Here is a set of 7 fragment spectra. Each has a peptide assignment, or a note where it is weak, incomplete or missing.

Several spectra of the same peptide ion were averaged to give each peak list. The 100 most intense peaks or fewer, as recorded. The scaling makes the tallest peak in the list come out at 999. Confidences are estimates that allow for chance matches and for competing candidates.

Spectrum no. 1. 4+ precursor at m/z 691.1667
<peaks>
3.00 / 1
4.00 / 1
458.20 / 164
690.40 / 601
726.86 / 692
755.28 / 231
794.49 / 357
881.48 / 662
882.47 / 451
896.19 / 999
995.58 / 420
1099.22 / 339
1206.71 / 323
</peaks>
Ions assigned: y7 at 794.49, y8 at 881.48, y8 isotope at 882.47, y17++ at 896.19, y11 at 1206.71
Sequence: AAIPTIQYILSKGAKVILSSHLGRPK
Estimated confidence: toss-up, 60%

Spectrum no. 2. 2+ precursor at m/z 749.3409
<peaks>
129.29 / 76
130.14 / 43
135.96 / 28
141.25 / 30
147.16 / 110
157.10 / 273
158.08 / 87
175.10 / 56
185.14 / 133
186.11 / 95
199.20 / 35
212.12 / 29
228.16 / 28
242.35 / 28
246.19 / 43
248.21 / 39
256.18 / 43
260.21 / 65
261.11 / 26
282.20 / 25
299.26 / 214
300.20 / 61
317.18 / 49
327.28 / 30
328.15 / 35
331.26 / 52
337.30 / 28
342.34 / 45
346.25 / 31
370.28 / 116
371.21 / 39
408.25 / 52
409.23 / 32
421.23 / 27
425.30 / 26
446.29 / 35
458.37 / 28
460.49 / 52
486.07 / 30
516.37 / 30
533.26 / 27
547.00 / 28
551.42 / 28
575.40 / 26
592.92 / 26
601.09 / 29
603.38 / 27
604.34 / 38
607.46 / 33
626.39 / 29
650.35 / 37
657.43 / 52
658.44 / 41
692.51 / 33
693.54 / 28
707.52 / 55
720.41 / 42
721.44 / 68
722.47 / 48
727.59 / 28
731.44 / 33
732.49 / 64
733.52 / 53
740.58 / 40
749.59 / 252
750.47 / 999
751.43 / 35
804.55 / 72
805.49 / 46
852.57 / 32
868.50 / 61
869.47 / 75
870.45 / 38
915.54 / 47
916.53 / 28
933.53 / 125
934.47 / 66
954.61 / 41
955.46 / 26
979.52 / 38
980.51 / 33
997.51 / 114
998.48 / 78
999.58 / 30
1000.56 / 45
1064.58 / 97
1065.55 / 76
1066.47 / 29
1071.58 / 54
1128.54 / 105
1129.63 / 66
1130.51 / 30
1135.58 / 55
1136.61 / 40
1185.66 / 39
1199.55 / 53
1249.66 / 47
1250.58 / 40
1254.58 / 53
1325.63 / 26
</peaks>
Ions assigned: y1 at 147.16, a2 at 157.10, b2 at 185.14, y2 at 260.21, b3-NH3 at 282.20, b3 at 299.26, y3 at 331.26, a4 at 342.34, b4 at 370.28, b4 isotope at 371.21, y4 at 460.49, y5 at 607.46, y11++ at 657.43, y6 at 721.44, prec-H2O++ at 740.58, y7 at 868.50, y8-H2O at 979.52, y8 at 997.51, y8 isotope at 998.48, y9 at 1128.54, y9 isotope at 1129.63, y10 at 1199.55
Sequence: AINAMEM[Oxidation]NM[Oxidation]EALK
Estimated confidence: near certain, 99%
Bonds covered: 11 of 12

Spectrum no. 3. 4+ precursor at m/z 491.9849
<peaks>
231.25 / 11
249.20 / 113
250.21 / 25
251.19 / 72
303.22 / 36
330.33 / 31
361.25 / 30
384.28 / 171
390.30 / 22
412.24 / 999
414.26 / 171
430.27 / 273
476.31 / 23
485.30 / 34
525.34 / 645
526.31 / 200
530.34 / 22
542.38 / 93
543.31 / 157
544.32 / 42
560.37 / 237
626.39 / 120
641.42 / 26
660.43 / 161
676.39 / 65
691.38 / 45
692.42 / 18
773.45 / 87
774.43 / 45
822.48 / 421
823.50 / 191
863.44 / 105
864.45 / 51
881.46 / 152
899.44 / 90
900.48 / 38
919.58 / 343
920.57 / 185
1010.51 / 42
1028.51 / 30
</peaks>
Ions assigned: y5++ at 330.33, y3-NH3 at 414.26, b3 at 430.27, b4-H2O at 525.34, b4-H2O isotope at 526.31, y4-H2O at 542.38, b4 at 543.31, b4 isotope at 544.32, y4 at 560.37, y5-H2O at 641.42, y6 at 822.48, y6 isotope at 823.50, b8-H2O at 881.46, b8 at 899.44, b8 isotope at 900.48, y7 at 919.58, y7 isotope at 920.57, b9-H2O at 1028.51
Sequence: EYHLPSGDFPYVEHFK
Estimated confidence: very likely, 90%
Bonds covered: 7 of 15

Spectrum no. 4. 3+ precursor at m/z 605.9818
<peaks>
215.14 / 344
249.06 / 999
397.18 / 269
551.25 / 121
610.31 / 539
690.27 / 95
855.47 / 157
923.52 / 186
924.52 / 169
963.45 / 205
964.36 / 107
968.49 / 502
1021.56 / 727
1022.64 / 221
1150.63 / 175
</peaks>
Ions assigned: a2 at 249.06, y3 at 397.18, y5 at 610.31, y8 at 923.52
Sequence: EFGVSM[Oxidation]EPSILVNHIK
Estimated confidence: toss-up, 60%

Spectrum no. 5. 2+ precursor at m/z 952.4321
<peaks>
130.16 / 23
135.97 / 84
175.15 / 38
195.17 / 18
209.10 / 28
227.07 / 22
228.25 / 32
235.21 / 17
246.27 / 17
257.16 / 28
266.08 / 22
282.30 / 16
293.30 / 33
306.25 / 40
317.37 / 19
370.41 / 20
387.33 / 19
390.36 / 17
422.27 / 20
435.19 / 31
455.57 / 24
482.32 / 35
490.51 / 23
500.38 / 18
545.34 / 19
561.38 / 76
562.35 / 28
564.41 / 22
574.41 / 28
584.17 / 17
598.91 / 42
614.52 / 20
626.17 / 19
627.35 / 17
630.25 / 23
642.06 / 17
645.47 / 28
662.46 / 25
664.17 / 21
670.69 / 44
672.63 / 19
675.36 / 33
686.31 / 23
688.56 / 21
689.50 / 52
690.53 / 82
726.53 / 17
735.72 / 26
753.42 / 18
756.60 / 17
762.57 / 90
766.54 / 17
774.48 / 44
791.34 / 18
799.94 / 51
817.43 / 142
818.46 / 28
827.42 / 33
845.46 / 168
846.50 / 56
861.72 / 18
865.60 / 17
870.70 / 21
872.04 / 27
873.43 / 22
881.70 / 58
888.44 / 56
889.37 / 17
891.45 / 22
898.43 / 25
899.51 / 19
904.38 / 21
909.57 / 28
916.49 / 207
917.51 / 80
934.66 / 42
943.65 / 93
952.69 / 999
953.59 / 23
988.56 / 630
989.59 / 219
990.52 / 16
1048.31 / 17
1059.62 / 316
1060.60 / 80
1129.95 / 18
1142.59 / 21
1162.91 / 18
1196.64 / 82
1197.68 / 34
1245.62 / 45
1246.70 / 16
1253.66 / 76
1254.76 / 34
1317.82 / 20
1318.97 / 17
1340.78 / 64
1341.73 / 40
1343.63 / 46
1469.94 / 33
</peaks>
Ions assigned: immonium Y at 135.97, y1 at 175.15, y2-H2O at 228.25, y2 at 246.27, b3 at 306.25, y3 at 317.37, b4 at 435.19, y5 at 561.38, y5 isotope at 562.35, b5 at 564.41, y11++ at 598.91, y6 at 675.36, y7 at 762.57, y15++ at 799.94, a8 at 817.43, b8-H2O at 827.42, b8 at 845.46, b8 isotope at 846.50, y16++ at 881.70, a9 at 888.44, y8 at 891.45, b9-H2O at 898.43, b9-H2O isotope at 899.51, b9 at 916.49, b9 isotope at 917.51, prec-H2O++ at 943.65, y9 at 988.56, y9 isotope at 989.59, y10 at 1059.62, y10 isotope at 1060.60, b11 at 1142.59, y11 at 1196.64, y11 isotope at 1197.68, y12 at 1253.66, y12 isotope at 1254.76, y13 at 1340.78, y13 isotope at 1341.73, b13 at 1343.63
Sequence: AAYEESGHAPESNPFAAR
Estimated confidence: near certain, 99%
Bonds covered: 15 of 17

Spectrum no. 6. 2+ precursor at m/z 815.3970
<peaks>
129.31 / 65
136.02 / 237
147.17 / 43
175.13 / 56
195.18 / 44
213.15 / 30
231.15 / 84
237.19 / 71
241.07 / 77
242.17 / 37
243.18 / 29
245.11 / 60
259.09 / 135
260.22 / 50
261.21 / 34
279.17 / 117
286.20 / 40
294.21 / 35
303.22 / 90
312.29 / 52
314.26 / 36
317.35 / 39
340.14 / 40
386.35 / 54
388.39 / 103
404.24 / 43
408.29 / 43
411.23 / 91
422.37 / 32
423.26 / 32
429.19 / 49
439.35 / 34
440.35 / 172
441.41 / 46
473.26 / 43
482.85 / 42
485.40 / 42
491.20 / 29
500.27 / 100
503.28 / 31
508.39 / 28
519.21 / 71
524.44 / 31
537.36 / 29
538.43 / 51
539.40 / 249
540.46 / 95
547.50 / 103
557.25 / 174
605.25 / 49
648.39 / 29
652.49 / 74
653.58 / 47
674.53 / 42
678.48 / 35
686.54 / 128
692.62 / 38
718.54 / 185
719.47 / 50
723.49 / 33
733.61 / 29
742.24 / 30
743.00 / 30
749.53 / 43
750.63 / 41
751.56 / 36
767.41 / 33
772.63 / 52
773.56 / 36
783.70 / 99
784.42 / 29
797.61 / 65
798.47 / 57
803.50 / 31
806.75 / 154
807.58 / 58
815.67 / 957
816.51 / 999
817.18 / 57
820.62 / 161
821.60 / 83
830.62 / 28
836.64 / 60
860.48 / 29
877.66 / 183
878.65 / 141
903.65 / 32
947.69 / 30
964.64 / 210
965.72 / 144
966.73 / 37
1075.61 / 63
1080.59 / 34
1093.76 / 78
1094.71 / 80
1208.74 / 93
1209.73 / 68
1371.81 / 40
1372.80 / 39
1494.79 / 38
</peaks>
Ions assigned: immonium Y at 136.02, y1 at 147.17, a2 at 231.15, b2-H2O at 241.07, b2 at 259.09, y2 at 303.22, b3-H2O at 404.24, y3-NH3 at 423.26, y8++ at 439.35, y3 at 440.35, y3 isotope at 441.41, y9++ at 482.85, b4-H2O at 519.21, b4 at 537.36, y4 at 539.40, y4 isotope at 540.46, y10++ at 547.50, y5 at 652.49, y12++ at 686.54, y6 at 723.49, y7-NH3 at 803.50, prec-H2O++ at 806.75, y7 at 820.62, y7 isotope at 821.60, y8 at 877.66, y9 at 964.64, y9 isotope at 965.72, y10 at 1093.76, y11 at 1208.74, y11 isotope at 1209.73, y12 at 1371.81, y12 isotope at 1372.80
Sequence: EEYDESGPAIVHRK
Estimated confidence: near certain, 99%
Bonds covered: 12 of 13

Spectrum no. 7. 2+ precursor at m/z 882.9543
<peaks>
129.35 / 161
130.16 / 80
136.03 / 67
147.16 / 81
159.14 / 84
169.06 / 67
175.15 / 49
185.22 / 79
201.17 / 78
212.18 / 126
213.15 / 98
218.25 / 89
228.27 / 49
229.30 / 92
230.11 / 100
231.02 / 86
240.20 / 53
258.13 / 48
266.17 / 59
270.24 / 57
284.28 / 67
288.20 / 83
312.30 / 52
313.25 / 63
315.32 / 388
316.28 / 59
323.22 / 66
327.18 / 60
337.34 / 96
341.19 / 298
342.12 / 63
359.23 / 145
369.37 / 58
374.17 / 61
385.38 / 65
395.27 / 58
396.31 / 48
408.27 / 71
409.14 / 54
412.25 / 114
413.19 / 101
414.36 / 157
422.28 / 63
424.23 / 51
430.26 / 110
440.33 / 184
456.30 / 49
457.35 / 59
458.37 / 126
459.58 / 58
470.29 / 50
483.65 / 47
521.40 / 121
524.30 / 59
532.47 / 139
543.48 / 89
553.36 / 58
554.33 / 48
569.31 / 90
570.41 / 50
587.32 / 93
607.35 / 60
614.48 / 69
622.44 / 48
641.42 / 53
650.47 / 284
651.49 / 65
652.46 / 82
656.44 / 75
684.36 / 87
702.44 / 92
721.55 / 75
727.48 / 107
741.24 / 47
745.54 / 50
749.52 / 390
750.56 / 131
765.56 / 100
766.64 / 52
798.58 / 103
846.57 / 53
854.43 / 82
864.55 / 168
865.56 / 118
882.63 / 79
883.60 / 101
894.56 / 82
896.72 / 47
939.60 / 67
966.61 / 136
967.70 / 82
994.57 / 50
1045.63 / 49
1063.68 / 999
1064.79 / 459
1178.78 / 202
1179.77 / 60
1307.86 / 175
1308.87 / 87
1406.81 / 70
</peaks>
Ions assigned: b2 or y1-H2O at 129.35, y1 at 147.16, y2-NH3 at 201.17, b3-H2O at 212.18, y2 at 218.25, b3 at 230.11, y3 at 315.32, b4-H2O at 341.19, b4 at 359.23, y4 at 414.36, a5 at 430.26, b5-H2O at 440.33, b5 at 458.37, y11++ at 532.47, y5 at 543.48, b6-H2O at 569.31, b6 at 587.32, y6 at 656.44, b7-H2O at 684.36, b7 at 702.44, y7 at 727.48, y8 at 798.58, a10 at 939.60, y10 at 966.61, y10 isotope at 967.70, y11-H2O at 1045.63, y11 at 1063.68, y11 isotope at 1064.79, y12 at 1178.78, y12 isotope at 1179.77, y13 at 1307.86, y13 isotope at 1308.87, y14 at 1406.81
Sequence: AGTEVEDPPAAALEVPAK
Estimated confidence: near certain, 99%
Bonds covered: 14 of 17

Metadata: Species: Zea mays. Fragmented by HCD. Expect fragment mass errors of up to 0.5 m/z.